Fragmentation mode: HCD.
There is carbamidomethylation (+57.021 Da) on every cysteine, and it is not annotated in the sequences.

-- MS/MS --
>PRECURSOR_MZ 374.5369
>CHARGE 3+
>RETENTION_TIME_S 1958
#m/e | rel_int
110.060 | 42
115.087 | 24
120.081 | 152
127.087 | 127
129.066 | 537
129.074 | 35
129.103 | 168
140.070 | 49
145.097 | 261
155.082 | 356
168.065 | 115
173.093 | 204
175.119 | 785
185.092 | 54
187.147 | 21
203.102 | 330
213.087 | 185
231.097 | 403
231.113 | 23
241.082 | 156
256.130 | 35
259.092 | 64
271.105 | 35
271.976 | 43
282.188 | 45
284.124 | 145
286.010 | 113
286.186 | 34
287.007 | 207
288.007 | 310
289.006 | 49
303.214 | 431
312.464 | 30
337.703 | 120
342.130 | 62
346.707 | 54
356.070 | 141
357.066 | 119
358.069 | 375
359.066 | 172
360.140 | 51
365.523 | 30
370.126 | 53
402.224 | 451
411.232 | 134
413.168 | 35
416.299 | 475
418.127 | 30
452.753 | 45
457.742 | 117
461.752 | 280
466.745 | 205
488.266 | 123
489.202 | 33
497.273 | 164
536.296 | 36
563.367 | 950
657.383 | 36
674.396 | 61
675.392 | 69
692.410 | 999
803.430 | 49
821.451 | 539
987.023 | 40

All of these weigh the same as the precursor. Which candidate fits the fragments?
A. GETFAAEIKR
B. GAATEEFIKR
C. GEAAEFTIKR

(B)
The b and y ions that match come to 3 for A, 12 for B and 3 for C.

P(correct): 99%
Explained peaks: 175.119: y1, 303.214: y2, 416.299: y3, 563.367: y4, 282.188: y4^2, 692.410: y5, 346.707: y5^2, 821.451: y6, 411.232: y6^2, 461.752: y7^2, 497.273: y8^2, 129.066: b2, 286.186: y2-17, 674.396: y5-18, 337.703: y5-18^2, 402.224: y6-18^2, 452.753: y7-18^2, 488.266: y8-18^2, 145.097: int. AT-28, 155.082: int. AT-18, 173.093: int. AT, 203.102: int. TE-28, 213.087: int. TE-18, 231.097: int. TE, 241.082: int. EE-18, 259.092: int. EE, 342.130: int. TEE-18, 360.140: int. TEE, 120.081: imm F